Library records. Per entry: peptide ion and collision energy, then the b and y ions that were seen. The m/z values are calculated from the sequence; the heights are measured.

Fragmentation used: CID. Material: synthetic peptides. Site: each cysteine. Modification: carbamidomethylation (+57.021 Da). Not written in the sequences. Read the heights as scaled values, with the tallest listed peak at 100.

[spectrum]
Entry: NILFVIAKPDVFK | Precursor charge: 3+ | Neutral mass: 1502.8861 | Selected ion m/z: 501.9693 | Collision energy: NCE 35
147.5943,0.1 <y2++>;
254.6419,0.2 <y4++>;
367.2158,1.7 <y6++>;
393.2496,0.1 <y3>;
402.7343,2.9 <y7++>;
488.2867,1.1 <b4>;
508.2766,0.1 <y4>;
508.8106,3.6 <y9++>;
556.3292,0.1 <b10++>;
587.3552,0.7 <b5>;
605.3293,8.9 <y5>;
605.8633,8.9 <b11++>;
638.8868,100.0 <y11++>;
679.3976,0.2 <b12++>;
695.4288,5.3 <y12++>;
700.4392,20.2 <b6>;
733.4243,0.9 <y6>;
771.4763,1.3 <b7>;
804.4614,1.9 <y7>;
899.5713,0.3 <b8>;
917.5455,0.8 <y8>;
1016.6139,0.2 <y9>;
1210.7194,0.1 <b11>

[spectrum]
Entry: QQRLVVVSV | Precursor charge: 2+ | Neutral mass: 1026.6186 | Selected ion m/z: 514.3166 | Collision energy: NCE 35
205.1183,70.9 <y2>;
257.1244,1.3 <b2>;
304.1867,27.1 <y3>;
313.1927,1.0 <b5++>;
362.7269,19.1 <b6++>;
386.2580,0.9 <y7++>;
403.2551,45.1 <y4>;
412.2610,69.2 <b7++>;
450.2873,0.2 <y8++>;
455.7771,100.0 <b8++>;
502.3235,2.9 <y5>;
526.3096,3.4 <b4>;
615.4076,1.0 <y6>;
625.3780,24.1 <b5>;
724.4464,56.9 <b6>;
771.5087,3.5 <y7>;
823.5148,87.5 <b7>;
899.5673,0.2 <y8>;
910.5469,7.1 <b8>

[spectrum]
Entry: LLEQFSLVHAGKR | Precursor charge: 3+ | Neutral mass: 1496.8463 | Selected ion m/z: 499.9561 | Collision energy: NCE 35
152.1106,0.1 <y2++>;
175.1190,0.8 <y1>;
216.1399,0.1 <y4++>;
227.1754,6.6 <b2>;
284.6693,0.7 <y5++>;
303.2139,0.1 <y2>;
334.2036,0.6 <y6++>;
356.2180,1.1 <b3>;
360.2354,0.5 <y3>;
390.7456,1.1 <y7++>;
431.2725,0.8 <y4>;
434.2616,4.8 <y8++>;
484.2766,1.0 <b4>;
507.7958,4.2 <y9++>;
534.2979,0.2 <b9++>;
568.3314,1.1 <y5>;
571.8251,12.6 <y10++>;
598.3271,0.1 <b11++>;
631.3450,0.6 <b5>;
636.3464,100.0 <y11++>;
662.3746,0.3 <b12++>;
667.3998,0.5 <y6>;
692.8884,7.3 <y12++>;
718.3770,0.2 <b6>;
780.4839,0.1 <y7>;
831.4611,0.1 <b7>;
867.5159,0.2 <y8>;
930.5295,0.1 <b8>;
1014.5844,0.1 <y9>;
1067.5884,0.1 <b9>;
1138.6255,0.1 <b10>;
1195.6470,0.1 <b11>

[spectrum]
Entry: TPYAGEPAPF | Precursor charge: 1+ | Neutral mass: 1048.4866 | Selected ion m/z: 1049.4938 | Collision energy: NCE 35
334.1761,1.7 <y3>;
362.1711,3.3 <b3>;
431.2289,28.3 <y4>;
433.2082,6.7 <b4>;
490.2296,5.1 <b5>;
560.2715,2.5 <y5>;
617.2930,5.7 <y6>;
619.2722,94.8 <b6>;
688.3301,14.1 <y7>;
716.3250,6.4 <b7>;
787.3621,100.0 <b8>;
851.3934,18.0 <y8>;
884.4149,11.0 <b9>;
948.4462,4.9 <y9>

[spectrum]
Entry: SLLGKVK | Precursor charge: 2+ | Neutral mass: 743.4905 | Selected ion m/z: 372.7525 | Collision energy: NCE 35
147.1128,1.6 <y1>;
201.1234,31.7 <b2>;
216.1525,0.1 <y4++>;
246.1812,1.7 <y2>;
250.1656,0.1 <b5++>;
272.6945,8.5 <y5++>;
314.2074,5.3 <b3>;
329.2365,5.0 <y6++>;
371.2289,0.1 <b4>;
374.2762,0.1 <y3>;
431.2976,32.0 <y4>;
499.3239,1.1 <b5>;
544.3817,100.0 <y5>;
598.3923,3.6 <b6>;
657.4658,0.4 <y6>

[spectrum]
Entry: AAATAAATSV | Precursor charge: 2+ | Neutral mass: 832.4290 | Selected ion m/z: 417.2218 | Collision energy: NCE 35
118.0863,0.2 <y1>;
143.0815,1.7 <b2>;
205.1183,9.1 <y2>;
214.1186,1.7 <b3>;
306.1660,20.5 <y3>;
315.1663,4.5 <b4>;
377.2031,66.2 <y4>;
386.2034,12.2 <b5>;
448.2402,13.9 <y5>;
457.2405,100.0 <b6>;
519.2773,7.5 <y6>;
528.2776,30.4 <b7>;
620.3250,4.7 <y7>;
629.3253,11.0 <b8>;
691.3621,2.8 <y8>;
716.3574,8.3 <b9>;
762.3992,0.1 <y9>

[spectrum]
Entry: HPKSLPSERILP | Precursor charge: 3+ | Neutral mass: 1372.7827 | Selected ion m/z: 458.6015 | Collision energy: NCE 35
182.1106,0.4 <b3++>;
229.1547,2.4 <y2>;
235.1190,10.4 <b2>;
282.1686,3.4 <b5++>;
314.1949,0.2 <y5++>;
330.6950,5.3 <b6++>;
342.2387,0.3 <y3>;
363.2139,1.7 <b3>;
374.2110,2.0 <b7++>;
406.2372,37.4 <y7++>;
438.7323,1.4 <b8++>;
450.2459,2.3 <b4>;
462.7793,0.1 <y8++>;
498.3398,2.3 <y4>;
506.2953,0.1 <y9++>;
516.7829,4.4 <b9++>;
563.3300,12.0 <b5>;
570.3428,2.3 <y10++>;
573.3250,16.4 <b10++>;
618.8691,35.9 <y11++>;
627.3824,4.4 <y5>;
629.8669,100.0 <b11++>;
660.3828,0.8 <b6>;
714.4145,9.1 <y6>;
747.4148,0.1 <b7>;
811.4672,8.4 <y7>;
876.4574,0.3 <b8>;
924.5513,0.3 <y8>;
1011.5833,1.5 <y9>;
1139.6783,0.1 <y10>;
1145.6426,0.1 <b10>

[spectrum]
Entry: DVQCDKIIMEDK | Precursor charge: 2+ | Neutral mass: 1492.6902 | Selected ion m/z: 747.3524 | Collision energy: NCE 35
215.1026,2.5 <b2>;
262.1397,29.9 <y2>;
343.1612,9.4 <b3>;
374.6991,8.3 <y6++>;
391.1823,20.0 <y3>;
430.2025,3.9 <b7++>;
496.2601,1.0 <y8++>;
503.1919,8.8 <b4>;
522.2228,56.6 <y4>;
552.2648,3.7 <b9++>;
576.2754,11.2 <y9++>;
618.2188,12.6 <b5>;
635.3069,47.7 <y5>;
640.3047,25.4 <y10++>;
689.8389,100.0 <y11++>;
859.3978,29.0 <b7>;
876.4859,31.6 <y7>;
972.4819,31.7 <b8>;
991.5129,23.8 <y8>;
1103.5223,18.5 <b9>;
1151.5435,39.6 <y9>;
1232.5649,29.8 <b10>;
1279.6021,7.5 <y10>;
1347.5919,29.3 <b11>;
1378.6705,0.8 <y11>

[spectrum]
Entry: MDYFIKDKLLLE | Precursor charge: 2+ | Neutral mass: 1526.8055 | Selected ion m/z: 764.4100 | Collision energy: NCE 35
247.0747,9.9 <b2>;
261.1445,19.1 <y2>;
374.2286,3.5 <y3>;
399.6964,0.1 <b6++>;
410.1380,41.0 <b3>;
457.2098,0.1 <b7++>;
486.3104,5.2 <y8++>;
487.3126,4.1 <y4>;
521.2573,1.1 <b8++>;
557.2064,28.5 <b4>;
559.8446,7.2 <y9++>;
577.7994,7.2 <b9++>;
615.4076,18.1 <y5>;
634.3414,30.0 <b10++>;
641.3763,100.0 <y10++>;
670.2905,37.3 <b5>;
690.8834,77.5 <b11++>;
698.8898,13.6 <y11++>;
730.4345,27.3 <y6>;
798.3855,2.6 <b6>;
858.5295,66.9 <y7>;
913.4124,17.4 <b7>;
971.6136,71.7 <y8>;
1041.5073,14.4 <b8>;
1118.6820,15.2 <y9>;
1154.5914,24.9 <b9>;
1267.6755,57.4 <b10>;
1281.7454,4.2 <y10>;
1380.7595,3.9 <b11>;
1396.7722,1.6 <y11>